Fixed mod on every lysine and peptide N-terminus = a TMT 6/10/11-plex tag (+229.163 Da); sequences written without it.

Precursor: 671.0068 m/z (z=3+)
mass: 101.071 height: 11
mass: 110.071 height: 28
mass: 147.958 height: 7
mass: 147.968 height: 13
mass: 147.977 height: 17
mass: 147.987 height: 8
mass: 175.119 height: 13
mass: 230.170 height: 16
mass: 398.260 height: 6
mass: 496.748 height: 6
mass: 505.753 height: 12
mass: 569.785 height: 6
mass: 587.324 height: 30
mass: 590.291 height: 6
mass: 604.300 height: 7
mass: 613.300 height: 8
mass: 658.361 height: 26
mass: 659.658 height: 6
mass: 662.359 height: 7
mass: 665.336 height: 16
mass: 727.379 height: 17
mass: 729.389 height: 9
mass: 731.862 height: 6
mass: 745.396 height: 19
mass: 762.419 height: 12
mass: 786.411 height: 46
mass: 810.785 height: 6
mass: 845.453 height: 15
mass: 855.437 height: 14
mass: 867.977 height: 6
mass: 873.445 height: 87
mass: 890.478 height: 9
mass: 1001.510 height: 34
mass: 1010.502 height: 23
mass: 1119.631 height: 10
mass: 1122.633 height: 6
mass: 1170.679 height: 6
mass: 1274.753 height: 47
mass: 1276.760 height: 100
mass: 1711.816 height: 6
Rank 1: DLEASQQHSGPTEQVR
P(correct): 99%
Close rivals: none in contention
Monoisotopic mass: 2009.9969 Da
Share of listed intensity explained: 62%
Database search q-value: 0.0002
Order taken from the database: D1-E3, P11-V15
Identified fragments:
mass: 101.071 height: 11 assignment: Q immonium
mass: 110.071 height: 28 assignment: H immonium
mass: 147.958 height: 7 assignment: unassigned
mass: 147.968 height: 13 assignment: unassigned
mass: 147.977 height: 17 assignment: unassigned
mass: 147.987 height: 8 assignment: unassigned
mass: 175.119 height: 13 assignment: y1
mass: 230.170 height: 16 assignment: whole tag
mass: 398.260 height: 6 assignment: unassigned
mass: 496.748 height: 6 assignment: y9-H2O²⁺
mass: 505.753 height: 12 assignment: y9²⁺
mass: 569.785 height: 6 assignment: b8²⁺
mass: 587.324 height: 30 assignment: b3
mass: 590.291 height: 6 assignment: unassigned
mass: 604.300 height: 7 assignment: b9-H2O²⁺
mass: 613.300 height: 8 assignment: b9²⁺
mass: 658.361 height: 26 assignment: b4
mass: 659.658 height: 6 assignment: unassigned
mass: 662.359 height: 7 assignment: unassigned
mass: 665.336 height: 16 assignment: p-NH3³⁺
mass: 727.379 height: 17 assignment: b5-H2O
mass: 729.389 height: 9 assignment: y6
mass: 731.862 height: 6 assignment: b12-H2O²⁺
mass: 745.396 height: 19 assignment: b5
mass: 762.419 height: 12 assignment: unassigned
mass: 786.411 height: 46 assignment: y7
mass: 810.785 height: 6 assignment: unassigned
mass: 845.453 height: 15 assignment: a6
mass: 855.437 height: 14 assignment: b6-H2O
mass: 867.977 height: 6 assignment: unassigned
mass: 873.445 height: 87 assignment: b6
mass: 890.478 height: 9 assignment: unassigned
mass: 1001.510 height: 34 assignment: b7
mass: 1010.502 height: 23 assignment: y9
mass: 1119.631 height: 10 assignment: unassigned
mass: 1122.633 height: 6 assignment: unassigned
mass: 1170.679 height: 6 assignment: unassigned
mass: 1274.753 height: 47 assignment: unassigned
mass: 1276.760 height: 100 assignment: unassigned
mass: 1711.816 height: 6 assignment: unassigned

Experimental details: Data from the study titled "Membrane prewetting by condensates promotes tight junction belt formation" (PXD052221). The material is from Canis lupus familiaris. Digestion: trypsin. The instrument in this experiment was Orbitrap Fusion Lumos.